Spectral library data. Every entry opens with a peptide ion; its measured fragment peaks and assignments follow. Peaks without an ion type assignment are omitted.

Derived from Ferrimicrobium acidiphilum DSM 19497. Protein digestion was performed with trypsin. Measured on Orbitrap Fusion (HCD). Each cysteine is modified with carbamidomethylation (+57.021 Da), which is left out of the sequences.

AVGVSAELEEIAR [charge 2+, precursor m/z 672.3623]
* 143.117, 151 [a_2+]
* 171.112, 127 [b_2+]
* 175.119, 28 [y_1+]
* 226.119, 26 [internal GVS-H2O]
* 228.134, 208 [b_3+]
* 244.131, 27 [internal GVS]
* 246.156, 33 [y_2+]
* 299.207, 117 [a_4+]
* 315.165, 26 [internal GVSA]
* 327.200, 42 [b_4+]
* 488.285, 54 [y_4+]
* 617.323, 101 [y_5+]
* 730.410, 177 [y_6+]
* 859.453, 191 [y_7+]
* 930.488, 264 [y_8+]
* 999.512, 34 [y_9-H2O+]
* 1017.521, 999 [y_9+]
* 1116.594, 33 [y_10+]
* 1173.609, 432 [y_11+]
Assignment confidence: 99%

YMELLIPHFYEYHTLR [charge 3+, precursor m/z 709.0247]
* 199.181, 44 [internal LL-CO]
* 227.176, 64 [internal LL]
* 235.119, 114 [internal PH]
* 243.134, 84 [internal EL]
* 261.091, 48 [internal ME]
* 267.117, 525 [a_2+]
* 295.112, 203 [b_2+]
* 356.219, 164 [internal ELL]
* 374.175, 70 [internal MEL]
* 424.155, 188 [b_3+]
* 487.260, 62 [internal MELL]
* 537.239, 70 [b_4+]
* 633.309, 182 [y_9++]
* 650.326, 41 [b_5+]
* 672.831, 57 [y_10-H2O++]
* 681.836, 999 [y_10++]
* 689.374, 56 [y_5+]
* 738.378, 202 [y_11++]
* 794.921, 137 [y_12++]
* 795.422, 146 [y_12++ iso1]
* 818.420, 44 [y_6+]
* 851.463, 173 [y_13++]
* 851.964, 232 [y_13++ iso1]
* 906.976, 97 [y_14-H2O++]
* 907.481, 166 [y_14-H2O++ iso1]
* 915.983, 386 [y_14++]
* 916.485, 579 [y_14++ iso1]
* 981.490, 264 [y_7+]
* 1128.549, 260 [y_8+]
* 1265.601, 61 [y_9+]
* 1362.660, 664 [y_10+]
Assignment confidence: 99%

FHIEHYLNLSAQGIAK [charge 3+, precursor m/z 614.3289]
* 147.113, 64 [y_1+]
* 200.140, 83 [y_2-H2O+]
* 218.150, 139 [y_2+]
* 257.140, 79 [a_2+]
* 285.135, 437 [b_2+]
* 332.664, 124 [b_5++]
* 388.257, 80 [y_4+]
* 398.220, 103 [b_3+]
* 414.197, 414 [b_6++]
* 470.740, 227 [b_7++]
* 516.317, 106 [y_5+]
* 527.264, 80 [b_4+]
* 527.762, 715 [b_8++]
* 565.308, 138 [y_15+++]
* 565.643, 218 [y_15+++ iso1]
* 584.303, 201 [b_9++]
* 584.806, 218 [b_9++ iso1]
* 587.355, 317 [y_6+]
* 608.659, 251 [precursor-NH3+++]
* 608.991, 320 [precursor-NH3+++ iso1]
* 618.818, 85 [b_10-H2O++]
* 619.315, 96 [b_10-H2O++ iso1]
* 627.823, 91 [b_10++]
* 636.331, 114 [a_5+]
* 657.867, 126 [y_12++]
* 664.324, 557 [b_5+]
* 674.387, 999 [y_7+]
* 722.390, 74 [y_13++]
* 770.408, 162 [y_14-NH3++]
* 778.930, 329 [y_14++]
* 779.431, 474 [y_14++ iso1]
* 787.469, 380 [y_8+]
* 827.388, 256 [b_6+]
* 884.490, 72 [y_9-NH3+]
* 901.513, 807 [y_9+]
* 940.477, 93 [b_7+]
* 1014.598, 238 [y_10+]
* 1054.515, 158 [b_8+]
* 1177.667, 76 [y_11+]
Assignment confidence: 99%

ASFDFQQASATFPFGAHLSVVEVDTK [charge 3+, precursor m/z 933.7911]
* 159.076, 101 [b_2+]
* 248.161, 262 [y_2+]
* 263.104, 127 [internal FD]
* 276.134, 97 [internal FQ]
* 288.134, 92 [b_3-H2O+]
* 350.136, 99 [internal SFD]
* 363.187, 87 [y_3+]
* 403.163, 111 [b_4-H2O+]
* 421.172, 211 [b_4+]
* 540.247, 108 [a_5+]
* 550.232, 133 [b_5-H2O+]
* 568.242, 133 [b_5+]
* 591.301, 88 [y_5+]
* 627.834, 66 [y_12++]
* 690.359, 68 [y_6+]
* 696.302, 187 [b_6+]
* 749.901, 838 [y_14++]
* 806.347, 120 [b_7-H2O+]
* 823.437, 402 [y_15++]
* 824.367, 165 [b_7+]
* 873.961, 330 [y_16++]
* 876.469, 266 [y_8+]
* 895.392, 150 [b_8+]
* 909.479, 272 [y_17++]
* 927.788, 71 [precursor-H2O+++]
* 944.483, 74 [y_18-NH3++]
* 952.995, 714 [y_18++]
* 953.497, 999 [y_18++ iso1]
* 979.503, 113 [y_19-H2O++]
* 988.514, 819 [y_19++]
* 1043.537, 86 [y_20-H2O++]
* 1044.034, 430 [y_20-NH3++]
* 1052.543, 408 [y_20++]
* 1053.045, 799 [y_20++ iso1]
* 1107.561, 65 [y_21-H2O++]
* 1108.062, 275 [y_21-NH3++]
* 1116.574, 221 [y_21++]
* 1117.077, 422 [y_21++ iso1]
* 1126.611, 220 [y_10+]
* 1190.099, 136 [y_22++]
* 1190.605, 239 [y_22++ iso1]
* 1247.601, 115 [y_23++]
* 1254.665, 143 [y_12+]
* 1401.737, 91 [y_13+]
* 1498.794, 623 [y_14+]
* 1645.851, 111 [y_15+]
Assignment confidence: 99%